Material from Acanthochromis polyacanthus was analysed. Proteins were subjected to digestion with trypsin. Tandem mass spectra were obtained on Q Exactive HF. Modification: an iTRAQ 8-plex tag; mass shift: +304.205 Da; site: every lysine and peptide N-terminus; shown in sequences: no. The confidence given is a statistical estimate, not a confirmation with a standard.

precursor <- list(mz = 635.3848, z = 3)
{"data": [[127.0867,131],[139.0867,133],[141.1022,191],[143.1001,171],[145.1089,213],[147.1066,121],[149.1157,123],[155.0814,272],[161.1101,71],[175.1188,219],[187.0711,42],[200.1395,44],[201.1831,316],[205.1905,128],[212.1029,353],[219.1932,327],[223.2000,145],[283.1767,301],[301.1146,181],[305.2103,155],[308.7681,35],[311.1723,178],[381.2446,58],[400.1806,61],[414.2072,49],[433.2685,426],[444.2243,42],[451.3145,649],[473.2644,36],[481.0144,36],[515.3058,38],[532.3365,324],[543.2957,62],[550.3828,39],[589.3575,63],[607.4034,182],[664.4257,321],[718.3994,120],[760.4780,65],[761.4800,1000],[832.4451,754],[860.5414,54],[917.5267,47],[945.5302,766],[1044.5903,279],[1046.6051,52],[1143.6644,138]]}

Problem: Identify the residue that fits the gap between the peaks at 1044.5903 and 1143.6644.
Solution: Peak-to-peak difference 99.0741; matches valine (V), residue mass 99.0684.

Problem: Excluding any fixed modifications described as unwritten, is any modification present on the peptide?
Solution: No, none to report.

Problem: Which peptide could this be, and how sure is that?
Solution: {"QVGENLVVPGGVK": "99%"}

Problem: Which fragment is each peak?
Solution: 451.3145 (y1) | 550.3828 (y2) | 607.4034 (y3) | 664.4257 (y4) | 761.4800 (y5) | 381.2446 (y5(2+)) | 860.5414 (y6) | 433.2685 (b1) | 532.3365 (b2) | 589.3575 (b3) | 718.3994 (b4) | 832.4451 (b5) | 945.5302 (b6) | 1044.5903 (b7) | 1143.6644 (b8) | 515.3058 (b2-NH3) | 917.5267 (a6) | 127.0867 (int PG-CO) | 155.0814 (int PG) | 187.0711 (int GE) | 212.1029 (int PGG) | 301.1146 (int GEN) | 311.1723 (int VPGG) | 400.1806 (int VGEN) | 305.2103 (tag ion)

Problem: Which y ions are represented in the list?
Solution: y1, y2, y3, y4, y5 and y6.

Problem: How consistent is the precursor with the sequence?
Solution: Compared with the calculated m/z (635.3857), the error amounts to -1.4 ppm.

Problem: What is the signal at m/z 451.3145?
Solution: You are looking at y1 at m/z 451.3145, which corresponds to the last residue (K), charge 1+.

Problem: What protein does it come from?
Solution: Dihydropyrimidinase-related protein 1 (A0A3Q1FPB6), residues 148 to 160 (shared; other genes: 1).